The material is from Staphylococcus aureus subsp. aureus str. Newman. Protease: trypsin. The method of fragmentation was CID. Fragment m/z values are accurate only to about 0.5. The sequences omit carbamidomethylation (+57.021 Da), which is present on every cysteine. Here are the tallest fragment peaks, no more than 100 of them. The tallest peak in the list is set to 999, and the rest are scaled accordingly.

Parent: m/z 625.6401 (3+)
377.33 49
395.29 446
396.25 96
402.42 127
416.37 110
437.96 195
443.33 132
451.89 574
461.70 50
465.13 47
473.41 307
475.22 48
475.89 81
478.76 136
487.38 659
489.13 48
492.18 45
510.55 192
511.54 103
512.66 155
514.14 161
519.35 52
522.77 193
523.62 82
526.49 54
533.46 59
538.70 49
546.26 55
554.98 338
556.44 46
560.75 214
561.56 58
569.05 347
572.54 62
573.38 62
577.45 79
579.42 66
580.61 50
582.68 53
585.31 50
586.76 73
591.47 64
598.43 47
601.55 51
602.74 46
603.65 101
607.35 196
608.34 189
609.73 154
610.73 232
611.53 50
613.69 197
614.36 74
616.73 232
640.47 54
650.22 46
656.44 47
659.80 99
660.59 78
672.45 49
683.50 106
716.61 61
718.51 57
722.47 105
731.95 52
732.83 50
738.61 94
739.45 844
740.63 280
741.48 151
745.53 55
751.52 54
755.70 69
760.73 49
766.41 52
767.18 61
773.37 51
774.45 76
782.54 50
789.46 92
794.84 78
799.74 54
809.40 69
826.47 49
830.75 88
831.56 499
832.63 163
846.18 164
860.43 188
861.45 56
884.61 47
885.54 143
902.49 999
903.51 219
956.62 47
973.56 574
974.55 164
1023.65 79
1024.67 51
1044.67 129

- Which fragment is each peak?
  902.49 y7 or b8, 739.45 y6, 487.38 y8++ or b9++, 451.89 b8++, 973.56 y8 or b9, 831.56 b7, 395.29 y3, 569.05 b10++, 740.63 y6 M+1, 607.35 y5-NH3, 522.77 y9++, 846.18 b15++, 832.63 b7 M+1, 885.54 b8-NH3 or y7-NH3, 1044.67 y9, 416.37 b7++, 683.50 b12++, 396.25 y3 M+1, 789.46 b14++, 579.42 y10++, 377.33 y3-H2O

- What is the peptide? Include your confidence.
  YHNVFGIAAYDNDPLR[Label:13C(6)15N(4)] (99%)

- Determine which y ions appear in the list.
  y3, y6, y9 and y10.

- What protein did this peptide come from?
  Bifunctional autolysin (atl, P0C5Z8), residues 1154 to 1169 (shared; other genes: 16).

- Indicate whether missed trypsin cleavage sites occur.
  Zero missed sites.